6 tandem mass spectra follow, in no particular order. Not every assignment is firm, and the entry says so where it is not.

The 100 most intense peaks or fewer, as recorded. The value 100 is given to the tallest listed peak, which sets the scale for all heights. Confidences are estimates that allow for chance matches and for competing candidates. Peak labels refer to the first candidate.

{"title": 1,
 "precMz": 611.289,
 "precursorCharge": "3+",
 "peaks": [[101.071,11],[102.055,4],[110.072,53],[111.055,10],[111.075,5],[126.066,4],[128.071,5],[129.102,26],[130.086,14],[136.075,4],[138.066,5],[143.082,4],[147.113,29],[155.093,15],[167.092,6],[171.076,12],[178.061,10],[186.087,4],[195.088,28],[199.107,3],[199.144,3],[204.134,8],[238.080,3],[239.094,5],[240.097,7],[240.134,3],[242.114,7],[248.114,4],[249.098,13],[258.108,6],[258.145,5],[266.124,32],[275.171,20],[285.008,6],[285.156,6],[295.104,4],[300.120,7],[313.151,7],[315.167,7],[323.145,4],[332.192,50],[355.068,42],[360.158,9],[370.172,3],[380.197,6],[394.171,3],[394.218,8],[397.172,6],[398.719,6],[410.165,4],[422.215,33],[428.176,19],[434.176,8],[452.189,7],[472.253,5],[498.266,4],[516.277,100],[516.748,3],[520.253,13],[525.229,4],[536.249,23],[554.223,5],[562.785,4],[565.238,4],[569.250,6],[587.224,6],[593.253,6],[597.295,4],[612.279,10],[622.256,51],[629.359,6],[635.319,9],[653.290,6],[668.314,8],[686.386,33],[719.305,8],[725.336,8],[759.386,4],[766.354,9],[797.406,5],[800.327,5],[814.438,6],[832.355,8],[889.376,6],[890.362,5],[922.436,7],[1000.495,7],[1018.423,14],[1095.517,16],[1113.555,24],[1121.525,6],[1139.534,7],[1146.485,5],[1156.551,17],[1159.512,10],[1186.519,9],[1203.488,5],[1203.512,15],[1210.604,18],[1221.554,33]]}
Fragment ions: 147.113 (y_1 +K); 204.134 (y_2 +G); 275.171 (y_3 +A); 516.277 (y_6 +P[Oxidation]GA); 629.359 (y_7 +L); 686.386 (y_8 +G); 814.438 (y_9 +Q); 472.253 (y_10^2 +E); 1000.495 (y_11 +G); 1113.555 (y_12 +P[Oxidation]); 1210.604 (y_13 +P); 195.088 (b_2 +GH); 452.189 (b_5 +P[Oxidation]GS); 565.238 (b_6 +P[Oxidation]); 622.256 (b_7 +G); 719.305 (b_8 +P); 360.158 (b_8^2); 832.355 (b_9 +P[Oxidation]); 889.376 (b_10 +G); 1018.423 (b_11 +E); 1146.485 (b_12 +Q); 1203.512 (b_13 +G); 129.102 (y_1-H2O); 130.086 (y_1-NH3); 258.145 (y_3-NH3); 797.406 (y_9-NH3); 597.295 (y_13-NH3^2); 434.176 (b_5-H2O); 593.253 (b_13-H2O^2); 167.092 (a_2); 143.082 (int. AA); 171.076 (int. P[Oxidation]G); 186.087 (int. QG); 240.097 (int. EQ-H2O); 242.114 (int. P[Oxidation]GA); 258.108 (int. EQ); 300.120 (int. P[Oxidation]GE); 313.151 (int. P[Oxidation]GAA); 370.172 (int. P[Oxidation]GAAG); 397.172 (int. PP[Oxidation]GE); 428.176 (int. P[Oxidation]GEQ); 525.229 (int. PP[Oxidation]GEQ); 101.071 (immonium Q); 102.055 (immonium E); 110.072 (immonium H); 111.075 (immonium H M+1)
Likeliest peptide: GHP[Oxidation]GSP[Oxidation]GPP[Oxidation]GEQGLP[Oxidation]GAAGK (prob. 70%) or another sequence or form (prob. 30%)
Neutral mass: 1830.845 Da

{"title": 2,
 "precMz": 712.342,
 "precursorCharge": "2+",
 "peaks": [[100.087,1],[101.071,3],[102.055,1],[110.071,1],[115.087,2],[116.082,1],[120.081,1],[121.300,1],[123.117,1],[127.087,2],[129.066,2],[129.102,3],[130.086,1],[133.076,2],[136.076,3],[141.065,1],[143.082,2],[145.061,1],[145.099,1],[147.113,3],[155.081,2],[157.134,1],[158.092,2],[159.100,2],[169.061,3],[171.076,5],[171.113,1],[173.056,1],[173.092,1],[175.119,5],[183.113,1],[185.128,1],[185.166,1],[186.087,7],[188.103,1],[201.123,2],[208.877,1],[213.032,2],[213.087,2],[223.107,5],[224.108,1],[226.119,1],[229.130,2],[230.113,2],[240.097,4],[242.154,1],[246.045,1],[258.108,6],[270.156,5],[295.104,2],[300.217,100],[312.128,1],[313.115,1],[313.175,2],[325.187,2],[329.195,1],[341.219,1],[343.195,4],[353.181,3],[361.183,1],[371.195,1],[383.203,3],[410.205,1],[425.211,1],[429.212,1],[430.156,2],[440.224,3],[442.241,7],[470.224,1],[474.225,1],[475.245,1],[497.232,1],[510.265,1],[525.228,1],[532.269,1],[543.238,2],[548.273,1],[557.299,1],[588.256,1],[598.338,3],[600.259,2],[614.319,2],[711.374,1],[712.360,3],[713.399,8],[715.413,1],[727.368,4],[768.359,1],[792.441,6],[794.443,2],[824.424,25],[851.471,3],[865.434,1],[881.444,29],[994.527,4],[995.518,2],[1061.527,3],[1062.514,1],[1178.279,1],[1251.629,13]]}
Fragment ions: 175.119 (y_1 +R); 361.183 (y_3 +GE); 557.299 (y_5 +PV); 614.319 (y_6 +G); 727.368 (y_7 +P[Oxidation]); 824.424 (y_8 +P); 881.444 (y_9 +G); 994.527 (y_10 +I); 1251.629 (y_13 +P[Oxidation]GS); 173.056 (b_2 +GD); 430.156 (b_5 +P[Oxidation]GS); 543.238 (b_6 +I); 600.259 (b_7 +G); 158.092 (y_1-NH3); 442.241 (y_4-H2O); 532.269 (y_11-H2O^2); 525.228 (b_6-H2O); 145.061 (a_2); 258.108 (a_3); 102.055 (immonium E)
Likeliest peptide: GDP[Oxidation]GSIGPP[Oxidation]GPVGER (prob. 70%) or another sequence or form (prob. 30%)
Neutral mass: 1422.669 Da

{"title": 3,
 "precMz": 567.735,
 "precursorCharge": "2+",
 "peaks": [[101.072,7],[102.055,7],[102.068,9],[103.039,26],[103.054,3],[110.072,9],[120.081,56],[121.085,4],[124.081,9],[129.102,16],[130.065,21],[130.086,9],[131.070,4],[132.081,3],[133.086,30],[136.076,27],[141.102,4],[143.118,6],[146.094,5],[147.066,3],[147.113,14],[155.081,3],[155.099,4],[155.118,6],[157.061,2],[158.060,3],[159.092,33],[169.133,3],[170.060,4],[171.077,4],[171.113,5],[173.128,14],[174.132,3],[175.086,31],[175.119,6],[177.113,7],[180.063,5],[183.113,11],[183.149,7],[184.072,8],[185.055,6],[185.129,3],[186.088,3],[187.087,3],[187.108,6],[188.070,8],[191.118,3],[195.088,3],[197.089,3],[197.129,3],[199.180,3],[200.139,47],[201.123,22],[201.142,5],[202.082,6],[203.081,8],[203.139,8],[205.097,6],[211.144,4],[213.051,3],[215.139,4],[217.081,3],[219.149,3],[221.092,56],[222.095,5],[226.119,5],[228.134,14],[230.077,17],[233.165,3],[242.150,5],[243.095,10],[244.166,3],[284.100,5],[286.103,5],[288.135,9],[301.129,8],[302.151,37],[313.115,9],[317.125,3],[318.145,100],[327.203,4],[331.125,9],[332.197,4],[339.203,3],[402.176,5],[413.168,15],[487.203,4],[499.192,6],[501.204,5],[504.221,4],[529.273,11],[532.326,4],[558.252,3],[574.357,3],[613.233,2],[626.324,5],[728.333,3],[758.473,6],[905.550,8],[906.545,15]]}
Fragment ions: 205.097 (y_1 +W); 302.151 (y_2 +P); 504.221 (y_3 +W[Oxidation]); 230.077 (b_2 +ND); 331.125 (b_3 +T); 187.087 (y_1-H2O); 213.051 (b_2-NH3); 313.115 (b_3-H2O); 499.192 (b_4-H2O); 613.233 (b_5-H2O); 202.082 (a_2); 159.092 (immonium W)
Likeliest peptide: NDTWNW[Oxidation]PW (prob. 25%) or NDTWNWP[Oxidation]W (prob. 20%) or NDTWNWPW[Oxidation] (prob. 10%) or another sequence or form (prob. 45%)
Too few site-determining ions to place the modification firmly.
Neutral mass: 1133.455 Da

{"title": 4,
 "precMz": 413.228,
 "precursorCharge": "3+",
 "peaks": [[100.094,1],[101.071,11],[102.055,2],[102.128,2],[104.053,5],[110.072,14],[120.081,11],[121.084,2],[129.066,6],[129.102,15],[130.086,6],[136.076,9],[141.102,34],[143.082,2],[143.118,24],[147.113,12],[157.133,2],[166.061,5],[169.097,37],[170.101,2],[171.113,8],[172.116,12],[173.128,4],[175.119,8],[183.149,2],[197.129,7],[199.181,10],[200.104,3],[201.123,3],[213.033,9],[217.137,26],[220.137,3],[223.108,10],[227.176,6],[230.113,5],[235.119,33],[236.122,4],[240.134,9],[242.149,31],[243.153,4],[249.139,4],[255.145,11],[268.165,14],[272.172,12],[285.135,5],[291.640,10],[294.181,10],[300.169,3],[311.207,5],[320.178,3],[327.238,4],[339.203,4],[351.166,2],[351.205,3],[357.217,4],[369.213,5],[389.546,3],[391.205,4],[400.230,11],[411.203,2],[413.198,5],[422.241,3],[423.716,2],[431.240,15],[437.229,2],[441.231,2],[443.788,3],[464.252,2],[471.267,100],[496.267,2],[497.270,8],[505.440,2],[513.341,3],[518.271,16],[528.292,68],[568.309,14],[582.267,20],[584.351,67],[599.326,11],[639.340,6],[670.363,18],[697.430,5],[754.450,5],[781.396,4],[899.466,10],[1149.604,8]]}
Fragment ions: 147.113 (y_1 +K); 294.181 (y_2 +F); 431.240 (y_3 +H); 528.292 (y_4 +P); 599.326 (y_5 +A); 300.169 (y_5^2); 670.363 (y_6 +A); 899.466 (y_8 +TQ); 389.546 (y_11^3 +PAV); 169.097 (b_2 +AP); 240.134 (b_3 +A); 339.203 (b_4 +V); 568.309 (b_6 +TQ); 639.340 (b_7 +A); 129.102 (y_1-H2O); 130.086 (y_1-NH3); 781.396 (y_7-NH3); 391.205 (y_7-NH3^2); 441.231 (y_8-H2O^2); 1149.604 (y_11-NH3); 422.241 (b_5-H2O); 141.102 (a_2); 311.207 (a_4); 268.165 (int. PAV); 369.213 (int. PAVT); 497.270 (int. PAVTQ); 101.071 (immonium Q); 110.072 (immonium H); 120.081 (immonium F); 121.084 (immonium F M+1); 170.101 (b_2 M+1)
Likeliest peptide: APAVTQAAPHFK (prob. 99%)
Molecular formula: C57H88N16O15
Share of listed intensity explained: 40%
Neutral mass: 1236.662 Da
Specificity: one end was not made by the enzyme

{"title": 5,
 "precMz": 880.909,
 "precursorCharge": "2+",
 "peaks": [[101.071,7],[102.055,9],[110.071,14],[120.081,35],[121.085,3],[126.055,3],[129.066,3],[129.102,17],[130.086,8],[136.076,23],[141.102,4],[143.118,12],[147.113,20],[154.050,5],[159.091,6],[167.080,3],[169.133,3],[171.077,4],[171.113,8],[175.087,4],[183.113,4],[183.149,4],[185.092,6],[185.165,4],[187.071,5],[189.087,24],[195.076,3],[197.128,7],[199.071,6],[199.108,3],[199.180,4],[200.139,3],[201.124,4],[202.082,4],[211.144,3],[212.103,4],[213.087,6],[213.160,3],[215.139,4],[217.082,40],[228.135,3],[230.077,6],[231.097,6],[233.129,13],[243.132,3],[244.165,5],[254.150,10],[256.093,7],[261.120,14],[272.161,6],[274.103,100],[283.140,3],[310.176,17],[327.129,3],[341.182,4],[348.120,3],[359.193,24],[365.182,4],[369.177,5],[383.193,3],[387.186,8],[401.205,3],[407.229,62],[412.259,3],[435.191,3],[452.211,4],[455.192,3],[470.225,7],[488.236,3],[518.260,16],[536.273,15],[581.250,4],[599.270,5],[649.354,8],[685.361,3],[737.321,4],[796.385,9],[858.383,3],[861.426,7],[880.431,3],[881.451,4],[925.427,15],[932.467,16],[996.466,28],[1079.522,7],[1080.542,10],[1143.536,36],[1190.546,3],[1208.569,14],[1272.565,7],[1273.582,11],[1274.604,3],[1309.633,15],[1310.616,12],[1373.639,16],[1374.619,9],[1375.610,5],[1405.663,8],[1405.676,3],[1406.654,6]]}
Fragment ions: 147.113 (y_1 +K); 310.176 (y_2 +Y); 407.229 (y_3 +P); 536.273 (y_4 +E); 649.354 (y_5 +I); 796.385 (y_6 +M[Oxidation]); 925.427 (y_7 +E); 996.466 (y_8 +A); 1143.536 (y_9 +F); 1373.639 (y_11 +TE); 217.082 (b_2 +SE); 274.103 (b_3 +G); 387.186 (b_4 +L); 488.236 (b_5 +T); 129.102 (y_1-H2O); 130.086 (y_1-NH3); 518.260 (y_4-H2O); 932.467 (y_8-CH4SO); 1309.633 (y_11-CH4SO); 199.071 (b_2-H2O); 256.093 (b_3-H2O); 369.177 (b_4-H2O); 470.225 (b_5-H2O); 599.270 (b_6-H2O); 189.087 (a_2); 359.193 (a_4); 143.118 (int. GL-CO); 171.113 (int. GL); 187.071 (int. EG); 197.128 (int. LT-H2O); 213.087 (int. TE-H2O); 215.139 (int. LT); 231.097 (int. TE); 233.129 (int. PY-CO); 243.132 (int. IE); 254.150 (int. GLT-H2O); 261.120 (int. PY); 272.161 (int. GLT); 348.120 (int. AEM[Oxidation]); 401.205 (int. EGLT); 102.055 (immonium E); 120.081 (immonium F); 136.076 (immonium Y); 121.085 (immonium F M+1)
Likeliest peptide: SEGLTEFAEM[Oxidation]IEPYK via the M+1 peak (prob. 99%)
Molecular formula: C78H118N16O28S
Share of listed intensity explained: 72%
Neutral mass: 1759.803 Da (M+1 peak)

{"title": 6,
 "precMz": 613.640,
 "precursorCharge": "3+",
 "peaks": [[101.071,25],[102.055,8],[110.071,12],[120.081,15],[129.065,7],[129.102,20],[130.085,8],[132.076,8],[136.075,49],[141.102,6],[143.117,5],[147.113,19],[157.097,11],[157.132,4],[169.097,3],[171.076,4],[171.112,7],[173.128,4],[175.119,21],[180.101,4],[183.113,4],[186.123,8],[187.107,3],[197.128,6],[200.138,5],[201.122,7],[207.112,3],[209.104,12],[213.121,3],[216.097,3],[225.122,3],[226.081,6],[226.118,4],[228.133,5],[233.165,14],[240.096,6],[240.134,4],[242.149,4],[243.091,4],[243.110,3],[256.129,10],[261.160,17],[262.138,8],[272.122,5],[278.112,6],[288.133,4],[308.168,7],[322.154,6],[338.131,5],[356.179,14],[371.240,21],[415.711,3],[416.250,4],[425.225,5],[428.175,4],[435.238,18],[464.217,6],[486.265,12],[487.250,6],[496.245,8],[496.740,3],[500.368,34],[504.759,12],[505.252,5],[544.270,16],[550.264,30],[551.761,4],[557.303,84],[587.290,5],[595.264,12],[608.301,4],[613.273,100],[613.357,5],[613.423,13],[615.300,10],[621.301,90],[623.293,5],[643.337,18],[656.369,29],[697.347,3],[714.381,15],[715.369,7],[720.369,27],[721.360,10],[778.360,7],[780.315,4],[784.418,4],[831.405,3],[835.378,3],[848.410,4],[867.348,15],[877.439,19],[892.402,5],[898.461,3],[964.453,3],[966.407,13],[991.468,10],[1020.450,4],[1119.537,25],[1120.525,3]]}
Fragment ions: 175.119 (y_1 +R); 322.154 (y_2 +M[Oxidation]); 435.238 (y_3 +I); 550.264 (y_4 +D); 621.301 (y_5 +A); 720.369 (y_6 +V); 157.097 (b_2 +VG); 272.122 (b_3 +D); 544.270 (b_5 +SK[Carbamidomethyl]); 643.337 (b_6 +V); 714.381 (b_7 +A); 877.439 (b_8 +Y); 496.245 (b_9^2 +N); 1119.537 (b_10 +Q); 371.240 (y_3-CH4SO); 486.265 (y_4-CH4SO); 557.303 (y_5-CH4SO); 656.369 (y_6-CH4SO); 831.405 (y_7-NH3); 415.711 (y_7-H2O^2); 697.347 (b_7-NH3); 551.761 (b_10-NH3^2); 129.102 (a_2); 487.250 (int. DSK[Carbamidomethyl]V); 101.071 (immonium Q); 136.075 (immonium Y)
Likeliest peptide: VGDSK[Carbamidomethyl]VAYNQVADIM[Oxidation]R (prob. 70%) or another sequence or form (prob. 30%)
Neutral mass: 1837.898 Da

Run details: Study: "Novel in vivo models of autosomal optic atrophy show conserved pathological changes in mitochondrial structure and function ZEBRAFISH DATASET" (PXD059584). Taxon: Danio rerio. The study tests how loss of Opa1, the gene behind autosomal optic atrophy, affects mitochondrial proteins in vivo, using zebrafish opa1 crispant larvae. Heads of opa1 crispant and buffer-injected control larvae at about 123 hours post fertilisation were compared by label-free proteomics. Proteolysis: trypsin. Tandem mass spectra were obtained on Q Exactive. Note that fragments of known charge are reported as if singly charged.